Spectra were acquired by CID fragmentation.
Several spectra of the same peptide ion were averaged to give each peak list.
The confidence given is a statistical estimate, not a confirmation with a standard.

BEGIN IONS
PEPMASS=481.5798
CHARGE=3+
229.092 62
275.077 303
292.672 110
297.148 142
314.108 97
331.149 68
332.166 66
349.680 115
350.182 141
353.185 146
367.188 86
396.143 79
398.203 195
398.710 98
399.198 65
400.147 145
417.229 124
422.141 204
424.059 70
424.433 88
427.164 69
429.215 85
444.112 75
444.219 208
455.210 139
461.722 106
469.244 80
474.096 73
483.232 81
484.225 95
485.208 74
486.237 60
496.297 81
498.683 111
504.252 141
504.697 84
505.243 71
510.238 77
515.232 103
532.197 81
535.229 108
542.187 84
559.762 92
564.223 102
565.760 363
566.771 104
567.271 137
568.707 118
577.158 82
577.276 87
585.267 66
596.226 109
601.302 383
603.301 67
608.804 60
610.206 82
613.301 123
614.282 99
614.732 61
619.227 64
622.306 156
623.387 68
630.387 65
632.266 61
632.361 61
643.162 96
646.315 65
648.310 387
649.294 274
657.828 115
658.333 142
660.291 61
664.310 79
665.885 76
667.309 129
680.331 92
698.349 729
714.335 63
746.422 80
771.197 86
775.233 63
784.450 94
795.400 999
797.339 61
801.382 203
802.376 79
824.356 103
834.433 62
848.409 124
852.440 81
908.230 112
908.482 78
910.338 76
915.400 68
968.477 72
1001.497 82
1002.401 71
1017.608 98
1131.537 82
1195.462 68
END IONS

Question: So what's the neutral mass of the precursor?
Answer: It is 1441.718 Da, since (m/z − 1.00728) × 3 gives that value.

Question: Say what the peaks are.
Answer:
367.188,y3 +GYK
504.252,y4 +H
601.302,y5 +P
698.349,y6 +P
349.680,y6^2+
795.400,y7 +P
398.203,y7^2+
908.482,y8 +I
422.141,b3 +FNC[+57.0215]
535.229,b4 +L
648.310,b5 +I
567.271,b10^2+
486.237,y4-H2O
332.166,internal PPH
429.215,internal PPPH
649.294,internal PPPHGY
398.710,y7^2+ 13C

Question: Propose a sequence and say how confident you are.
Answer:
1. FNC[+57.0215]LIPPPHGYK | very high

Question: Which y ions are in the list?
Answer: y3, y4, y5, y6, y7 and y8.